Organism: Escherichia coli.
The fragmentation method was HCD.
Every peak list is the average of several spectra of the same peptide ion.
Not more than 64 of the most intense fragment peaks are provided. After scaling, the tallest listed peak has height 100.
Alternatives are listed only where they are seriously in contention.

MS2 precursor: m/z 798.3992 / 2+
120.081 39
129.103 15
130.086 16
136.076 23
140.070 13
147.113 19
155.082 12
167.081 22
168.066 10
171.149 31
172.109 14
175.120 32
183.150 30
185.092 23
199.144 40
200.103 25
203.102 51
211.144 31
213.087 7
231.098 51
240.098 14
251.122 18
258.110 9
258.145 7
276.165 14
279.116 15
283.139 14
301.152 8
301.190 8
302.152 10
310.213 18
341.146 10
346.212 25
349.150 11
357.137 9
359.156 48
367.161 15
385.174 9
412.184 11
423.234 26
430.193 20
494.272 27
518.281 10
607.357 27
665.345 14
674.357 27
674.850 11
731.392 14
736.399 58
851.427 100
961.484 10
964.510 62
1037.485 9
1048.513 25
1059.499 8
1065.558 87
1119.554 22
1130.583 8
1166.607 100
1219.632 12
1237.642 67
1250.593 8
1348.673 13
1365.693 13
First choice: TEQATTIDELAFTR
Confidence: high
Other contenders: n/a
Chemical formula: C68H110N18O26 | Theoretical neutral mass: 1594.7839 Da | Bond coverage: 12 of 13 | Stretches of unproven order: T1-E2
Peak annotations: 175.120 [y1] | 276.165 [y2] | 423.234 [y3] | 494.272 [y4] | 607.357 [y5] | 736.399 [y6] | 851.427 [y7] | 964.510 [y8] | 1065.558 [y9] | 1166.607 [y10] | 1237.642 [y11] | 1365.693 [y12] | 231.098 [b2] | 359.156 [b3] | 430.193 [b4] | 1219.632 [y11-H2O] | 1348.673 [y12-NH3] | 213.087 [b2-H2O] | 341.146 [b3-H2O] | 412.184 [b4-H2O] | 203.102 [a2] | 172.109 [QA-CO internal] | 200.103 [QA internal] | 240.098 [EQ-H2O internal] | 258.110 [EQ internal] | 283.139 [QAT-H2O internal] | 301.152 [QAT internal] | 120.081 [Imm-F]